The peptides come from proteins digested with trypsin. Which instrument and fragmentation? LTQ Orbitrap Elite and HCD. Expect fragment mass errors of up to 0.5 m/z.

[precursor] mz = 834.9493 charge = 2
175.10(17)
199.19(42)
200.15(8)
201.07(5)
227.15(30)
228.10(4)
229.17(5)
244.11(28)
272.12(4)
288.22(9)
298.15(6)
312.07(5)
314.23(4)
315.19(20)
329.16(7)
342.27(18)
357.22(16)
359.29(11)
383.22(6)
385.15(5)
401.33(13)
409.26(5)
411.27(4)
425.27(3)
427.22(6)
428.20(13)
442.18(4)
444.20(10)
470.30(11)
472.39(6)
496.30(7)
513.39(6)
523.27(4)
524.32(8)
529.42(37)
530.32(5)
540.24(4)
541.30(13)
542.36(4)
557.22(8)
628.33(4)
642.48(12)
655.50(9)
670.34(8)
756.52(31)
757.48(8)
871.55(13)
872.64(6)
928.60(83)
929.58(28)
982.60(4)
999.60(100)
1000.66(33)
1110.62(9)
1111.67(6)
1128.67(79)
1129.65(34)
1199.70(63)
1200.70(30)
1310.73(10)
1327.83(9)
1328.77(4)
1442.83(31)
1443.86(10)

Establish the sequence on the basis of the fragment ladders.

A precursor at m/z 834.9493 with charge 2+ means a neutral mass of 1667.884 Da.

y ladder (C-terminus first), start = water + proton (19.018):
y1 175.10: +156.08 = R
y2 288.22: +113.12 = L/I
y3 401.33: +113.11 = L/I
y4 472.39: +71.06 = A
y5 529.42: +57.03 = G
y6 642.48: +113.06 = L/I
y7 756.52: +114.04 = N
y8 871.55: +115.03 = D
y9 928.60: +57.05 = G
y10 999.60: +71.00 = A
y11 1128.67: +129.07 = E
y12 1199.70: +71.03 = A
y13 1327.83: +128.13 = K/Q
y14 1442.83: +115.00 = D
Difference between MH+ and the last y ion: 226.06 = a gap that may be E + P, or L/I + L/I (this step gives no order)

b ions: N-terminus first, starting mass one proton (1.007):
b2 227.15: +226.14 = a gap that may be E + P, or L/I + L/I (this step gives no order)
b3 342.27: +115.12 = D
b4 470.30: +128.03 = K/Q
b5 541.30: +71.00 = A
b6 670.34: +129.04 = E

The steps fix <226.14>D(K/Q)AEAGDNLGALLR, where a mass stands for residues that they leave open. L = Leu or Ile.

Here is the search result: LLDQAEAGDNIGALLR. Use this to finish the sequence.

LL accounts for the 226.14 gap (calc. 226.168).
Total: 1667.884 Da calculated, 1667.884 Da from the precursor.

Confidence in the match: 0.99
Assigned peaks: y1 = 175.10 | a2 = 199.19 | b2 = 227.15 | y2 = 288.22 | a3 = 314.23 | b3 = 342.27 | y3 = 401.33 | a4 = 442.18 | b4 = 470.30 | y4 = 472.39 | a5 = 513.39 | b5-18 = 523.27 | b5-17 = 524.32 | y5 = 529.42 | y5 iso1 = 530.32 | b5 = 541.30 | b5 iso1 = 542.36 | y6 = 642.48 | y13-18(2+) = 655.50 | b6 = 670.34 | y7 = 756.52 | y7 iso1 = 757.48 | y8 = 871.55 | y8 iso1 = 872.64 | y9 = 928.60 | y9 iso1 = 929.58 | y10-17 = 982.60 | y10 = 999.60 | y10 iso1 = 1000.66 | y11-18 = 1110.62 | y11 = 1128.67 | y11 iso1 = 1129.65 | y12 = 1199.70 | y12 iso1 = 1200.70 | y13-17 = 1310.73 | y13 = 1327.83 | y13 iso1 = 1328.77 | y14 = 1442.83 | y14 iso1 = 1443.86